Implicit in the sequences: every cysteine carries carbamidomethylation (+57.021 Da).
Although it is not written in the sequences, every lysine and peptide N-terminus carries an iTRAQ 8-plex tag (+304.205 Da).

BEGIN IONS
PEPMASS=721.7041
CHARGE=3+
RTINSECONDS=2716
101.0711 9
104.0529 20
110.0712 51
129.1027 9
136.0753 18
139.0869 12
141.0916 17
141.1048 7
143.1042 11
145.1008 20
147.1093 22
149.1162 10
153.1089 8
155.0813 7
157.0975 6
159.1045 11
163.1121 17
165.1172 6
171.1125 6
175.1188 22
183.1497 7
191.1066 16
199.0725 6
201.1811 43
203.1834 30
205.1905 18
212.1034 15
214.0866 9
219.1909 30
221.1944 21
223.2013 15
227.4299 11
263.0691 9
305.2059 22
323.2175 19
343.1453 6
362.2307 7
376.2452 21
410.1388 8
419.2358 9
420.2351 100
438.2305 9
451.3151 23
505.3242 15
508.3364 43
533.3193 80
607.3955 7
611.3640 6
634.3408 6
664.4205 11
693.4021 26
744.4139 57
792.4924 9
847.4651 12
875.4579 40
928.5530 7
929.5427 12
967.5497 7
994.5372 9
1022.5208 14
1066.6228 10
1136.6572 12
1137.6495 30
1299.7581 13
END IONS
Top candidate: DIPNMFM[+15.9949]DSAGGVGK (very high)
Modifications: oxidation on M7
Molecular formula: C79[13C]14H151N23[15N]2O29S2
Error: -2.6 ppm
Cleavages seen: 9 of 14
Stretches of unproven order: P3-N4, D8-G11, G12-V13
Fragment matches: M immonium = 104.0529; b1 = 420.2351; y1 = 451.3151; a2 = 505.3242; y2 = 508.3364; b2 = 533.3193; y4 = 664.4205; b4 = 744.4139; b5 = 875.4579; y8 = 994.5372; b6 = 1022.5208

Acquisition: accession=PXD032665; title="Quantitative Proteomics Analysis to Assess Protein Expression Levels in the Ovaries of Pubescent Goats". Sample origin: Capra hircus. Recorded for this sample: strain: Anhui white goat; material: ovary; itraq mix: prepubertal and pubertal ovaries. The digest was prepared with trypsin. Measured on Q Exactive HF.